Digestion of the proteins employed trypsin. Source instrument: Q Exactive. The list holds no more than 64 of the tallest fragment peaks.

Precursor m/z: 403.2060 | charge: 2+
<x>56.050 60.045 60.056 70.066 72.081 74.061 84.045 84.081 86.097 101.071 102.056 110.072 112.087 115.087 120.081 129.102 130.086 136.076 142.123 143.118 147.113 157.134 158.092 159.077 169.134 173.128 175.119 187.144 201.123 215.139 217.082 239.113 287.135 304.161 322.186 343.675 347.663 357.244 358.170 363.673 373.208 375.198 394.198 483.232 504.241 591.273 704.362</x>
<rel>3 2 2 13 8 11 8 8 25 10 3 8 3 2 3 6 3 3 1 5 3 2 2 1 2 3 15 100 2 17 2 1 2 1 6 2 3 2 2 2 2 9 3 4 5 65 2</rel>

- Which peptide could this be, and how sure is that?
  TLSEAER
Probability correct: 0.99

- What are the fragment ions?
  * 175.119 = y1
* 304.161 = y2
* 375.198 = y3
* 504.241 = y4
* 591.273 = y5
* 704.362 = y6
* 215.139 = b2
* 158.092 = y1-17
* 287.135 = y2-17
* 358.170 = y3-17
* 343.675 = y6-18^2
* 74.061 = a1
* 187.144 = a2
* 394.198 = prec-18^2
* 173.128 = internal-LS-28
* 201.123 = internal-LS
* 217.082 = internal-SE
* 60.045 = imm S
* 84.045 = imm E-18
* 86.097 = imm L/I
* 102.056 = imm E
* 112.087 = imm R-17

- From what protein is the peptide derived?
  Tyrosine recombinase (LMG27198_29300, A0A9W6LST7, Methylocystis echinoides), residues 313 to 319.